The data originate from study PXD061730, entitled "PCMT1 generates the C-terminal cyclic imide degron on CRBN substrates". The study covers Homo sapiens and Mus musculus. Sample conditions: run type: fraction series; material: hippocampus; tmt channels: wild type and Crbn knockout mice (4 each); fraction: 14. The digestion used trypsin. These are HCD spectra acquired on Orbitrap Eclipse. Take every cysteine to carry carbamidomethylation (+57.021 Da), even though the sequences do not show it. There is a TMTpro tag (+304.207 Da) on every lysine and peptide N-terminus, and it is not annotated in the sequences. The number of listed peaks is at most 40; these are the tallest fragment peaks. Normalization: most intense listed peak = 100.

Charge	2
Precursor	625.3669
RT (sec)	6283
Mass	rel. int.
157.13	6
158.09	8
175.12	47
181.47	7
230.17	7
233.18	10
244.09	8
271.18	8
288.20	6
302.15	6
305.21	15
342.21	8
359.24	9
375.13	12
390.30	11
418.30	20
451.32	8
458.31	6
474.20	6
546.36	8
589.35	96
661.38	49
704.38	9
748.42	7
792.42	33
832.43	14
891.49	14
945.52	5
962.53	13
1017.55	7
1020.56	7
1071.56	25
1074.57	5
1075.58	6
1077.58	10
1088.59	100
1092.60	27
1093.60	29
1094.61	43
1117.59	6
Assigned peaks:
* 158.09 = y1-NH3+
* 175.12 = y1+
* 244.09 = int QD
* 271.18 = y2-NH3+
* 288.20 = y2+
* 302.15 = int MVA
* 305.21 = intact tag
* 342.21 = y3-NH3+
* 359.24 = y3+
* 375.13 = int QDM
* 390.30 = a1+
* 418.30 = b1+
* 458.31 = y4+
* 474.20 = int QDMV
* 546.36 = b2+
* 589.35 = y5+
* 661.38 = b3+
* 704.38 = y6+
* 792.42 = b4+
* 832.43 = y7+
* 891.49 = b5+
* 962.53 = b6+
ID: IQDMVAIR, 0.99
Modifications: only the fixed ones
Elemental formula: C48[13C]7H97N13[15N]2O15S
Theoretical neutral mass: 1248.7185 Da
Error: +0.6 ppm
Backbone bonds with an ion: 7 of 7
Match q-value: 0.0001
Precursor neutral mass: 1248.719 Da